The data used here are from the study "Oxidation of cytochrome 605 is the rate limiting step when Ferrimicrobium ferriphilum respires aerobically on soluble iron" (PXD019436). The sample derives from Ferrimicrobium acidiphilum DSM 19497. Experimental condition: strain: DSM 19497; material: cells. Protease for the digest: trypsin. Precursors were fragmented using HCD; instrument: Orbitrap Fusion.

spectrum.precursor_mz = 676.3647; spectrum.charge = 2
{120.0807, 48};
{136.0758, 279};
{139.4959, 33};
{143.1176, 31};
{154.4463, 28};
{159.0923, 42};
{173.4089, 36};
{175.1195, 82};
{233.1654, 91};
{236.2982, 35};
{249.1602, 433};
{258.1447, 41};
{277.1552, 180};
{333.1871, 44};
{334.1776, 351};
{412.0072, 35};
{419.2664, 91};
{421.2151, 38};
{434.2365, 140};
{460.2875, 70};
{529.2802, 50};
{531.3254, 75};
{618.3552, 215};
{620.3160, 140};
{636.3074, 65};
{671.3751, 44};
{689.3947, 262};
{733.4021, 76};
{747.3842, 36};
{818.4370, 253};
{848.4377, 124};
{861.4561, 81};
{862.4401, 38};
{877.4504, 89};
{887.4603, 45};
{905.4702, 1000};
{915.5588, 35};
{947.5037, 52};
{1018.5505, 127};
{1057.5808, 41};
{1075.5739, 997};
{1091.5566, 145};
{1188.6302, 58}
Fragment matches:
- y1, 175.12
- y4, 460.29
- y5, 531.33
- y6, 618.36
- y7, 689.39
- y8, 818.44
- y9, 905.47
- y10, 1018.55
- y11, 1075.57
- b2, 277.16
- b3, 334.18
- y9-18, 887.46
- y11-18^2, 529.28
- a2, 249.16
- int GLS, 258.14
- Imm-Y, 136.08
Candidates, best first: {"YLGLSEASAATIR": 0.99}
Chemical formula: C59H98N16O20
Calculated monoisotopic mass: 1350.7143 Da
Mass error: +0.4 ppm
Cleavages seen: 9 of 12
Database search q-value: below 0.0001
Protein's organism: Ferrimicrobium acidiphilum
Precursor neutral mass: 1350.715 Da
Order taken from the database: Y1-L2, A10-I12
Probably co-isolated: LFGSVTTGEIAEK (2+), giving y7 747.38, y8 848.44, y9 947.50, y11 1091.56